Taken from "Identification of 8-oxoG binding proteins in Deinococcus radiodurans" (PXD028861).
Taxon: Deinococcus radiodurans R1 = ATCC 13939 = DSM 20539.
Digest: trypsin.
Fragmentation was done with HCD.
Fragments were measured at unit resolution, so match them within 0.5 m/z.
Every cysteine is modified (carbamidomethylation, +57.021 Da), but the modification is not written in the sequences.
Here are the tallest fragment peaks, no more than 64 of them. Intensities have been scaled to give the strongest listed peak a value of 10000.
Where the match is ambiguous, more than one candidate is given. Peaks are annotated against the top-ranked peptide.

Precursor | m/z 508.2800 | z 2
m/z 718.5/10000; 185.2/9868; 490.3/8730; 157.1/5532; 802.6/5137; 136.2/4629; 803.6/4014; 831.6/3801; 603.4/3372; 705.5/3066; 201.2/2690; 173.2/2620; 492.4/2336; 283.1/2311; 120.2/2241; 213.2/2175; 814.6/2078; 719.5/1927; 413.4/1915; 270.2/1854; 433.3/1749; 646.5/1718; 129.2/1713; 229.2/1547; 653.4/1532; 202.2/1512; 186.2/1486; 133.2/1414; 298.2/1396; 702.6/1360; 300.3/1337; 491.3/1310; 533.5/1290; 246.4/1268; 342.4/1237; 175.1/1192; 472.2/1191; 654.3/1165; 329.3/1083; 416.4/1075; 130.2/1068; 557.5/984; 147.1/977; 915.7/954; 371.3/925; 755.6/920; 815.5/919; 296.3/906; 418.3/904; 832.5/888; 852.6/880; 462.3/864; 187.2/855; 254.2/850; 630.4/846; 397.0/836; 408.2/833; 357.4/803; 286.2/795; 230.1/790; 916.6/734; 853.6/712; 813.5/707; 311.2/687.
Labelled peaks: y1 +R = 175.1 | y5 = 433.3 | y6 +G = 490.3 | y7 +L = 603.4 | y8 +D = 718.5 | y9 +I = 831.6 | b2 +AL = 185.2 | b3 +I = 298.2 | b4 +D = 413.4 | y9-H2O = 813.5 | a2 = 157.1 | y9 2+ or y5-NH3 = 416.4 | y6 iso1 = 491.3 | y8 iso1 = 719.5 | y9 iso1 = 832.5
Putative peptide: ALIDLGGGGSR (99%)
Molecular formula: C42H74N14O15 | Calculated mass: 1014.5458 Da | Explained intensity: 42% | Cleavages seen: 6 of 10 | Protein match: 3-octaprenyl-4-hydroxybenzoate carboxy-lyase (DR_0332, Q9RXI1) | Stretches of unproven order: A1-L2, G7-S10